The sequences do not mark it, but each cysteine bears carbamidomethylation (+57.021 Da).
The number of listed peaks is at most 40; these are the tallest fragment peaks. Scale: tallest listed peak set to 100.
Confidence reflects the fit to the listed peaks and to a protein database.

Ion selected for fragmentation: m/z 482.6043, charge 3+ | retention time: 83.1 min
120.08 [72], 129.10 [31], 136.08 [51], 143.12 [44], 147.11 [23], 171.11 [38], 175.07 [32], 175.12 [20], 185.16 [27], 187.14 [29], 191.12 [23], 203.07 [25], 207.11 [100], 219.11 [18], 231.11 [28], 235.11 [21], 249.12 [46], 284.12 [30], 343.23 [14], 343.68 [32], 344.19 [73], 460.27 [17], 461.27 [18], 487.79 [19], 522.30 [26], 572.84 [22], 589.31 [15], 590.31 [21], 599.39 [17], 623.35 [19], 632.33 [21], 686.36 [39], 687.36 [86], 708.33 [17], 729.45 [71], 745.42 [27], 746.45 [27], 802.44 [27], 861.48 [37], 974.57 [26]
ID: DSVAVLDFAGKPVK
Confidence: low
Close rivals: DSVAVIDFAGKPVK - low
Mass alone cannot separate the I and L versions.
Observed mass: 1444.791 Da
Labelled peaks (top candidate): 120.08 = F immonium, 861.48 = y8, 175.07 = a2, 129.10 = y1-18, 284.12 = b3-18, 746.45 = y7, 974.57 = y9, 203.07 = b2, 147.11 = y1, 572.84 = y11^2+, 487.79 = y9^2+, 599.39 = y6, 343.23 = y3

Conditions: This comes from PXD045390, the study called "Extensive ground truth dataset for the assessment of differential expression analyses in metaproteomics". The proteins were cleaved with trypsin. Acquired on Orbitrap Exploris 480 with HCD.